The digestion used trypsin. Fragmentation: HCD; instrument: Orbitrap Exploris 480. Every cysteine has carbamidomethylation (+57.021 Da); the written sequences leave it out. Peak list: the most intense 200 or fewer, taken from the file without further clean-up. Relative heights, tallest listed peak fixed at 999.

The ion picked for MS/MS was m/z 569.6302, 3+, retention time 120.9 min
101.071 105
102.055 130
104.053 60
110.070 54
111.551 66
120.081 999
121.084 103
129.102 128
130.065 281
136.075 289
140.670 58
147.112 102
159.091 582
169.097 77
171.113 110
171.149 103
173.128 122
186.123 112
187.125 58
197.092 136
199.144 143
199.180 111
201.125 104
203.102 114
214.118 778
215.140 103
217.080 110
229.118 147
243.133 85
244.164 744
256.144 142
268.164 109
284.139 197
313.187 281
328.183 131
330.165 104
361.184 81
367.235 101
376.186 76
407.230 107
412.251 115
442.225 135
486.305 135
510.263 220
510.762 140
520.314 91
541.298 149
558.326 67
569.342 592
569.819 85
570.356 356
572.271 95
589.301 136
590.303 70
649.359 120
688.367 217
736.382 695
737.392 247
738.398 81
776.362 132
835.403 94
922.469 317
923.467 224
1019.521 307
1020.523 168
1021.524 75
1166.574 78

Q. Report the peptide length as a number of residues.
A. 14 residues long.

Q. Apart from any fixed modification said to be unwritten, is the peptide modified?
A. None to report.

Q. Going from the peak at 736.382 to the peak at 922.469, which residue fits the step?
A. The residue mass of tryptophan (W) is 186.079, which matches the gap of 186.087.

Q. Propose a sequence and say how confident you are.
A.
1. VNVVEFPWSELYPK (99%)

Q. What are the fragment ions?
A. Imm-E = 102.06; Imm-F = 120.08; Imm-F M+1 = 121.08; y1-H2O = 129.10; Imm-Y = 136.08; y1 = 147.11; Imm-W = 159.09; int(VV-CO) = 171.15; a2 = 186.12; b2-NH3 = 197.09; int(VV) = 199.14; int(VE-CO) = 201.13; b2 = 214.12; int(EL-CO) = 215.14; int(SE) = 217.08; int(VE) = 229.12; int(EL) = 243.13; y2 = 244.16; int(PW-CO) = 256.14; int(PW) = 284.14; b3 = 313.19; int(SEL) = 330.17; int(VEF) = 376.19; y3 = 407.23; b4 = 412.25; y8++ = 510.26; y8++ M+1 = 510.76; y4 = 520.31; b5 = 541.30; y5 = 649.36; b6 = 688.37; y6 = 736.38; y6 M+1 = 737.39; y6 M+2 = 738.40; int(PWSELY) = 776.36; y7 = 922.47; y7 M+1 = 923.47; y8 = 1019.52; y8 M+1 = 1020.52; y8 M+2 = 1021.52; y9 = 1166.57

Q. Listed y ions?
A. y1, y2, y3, y4, y5, y6, y7, y8 and y9.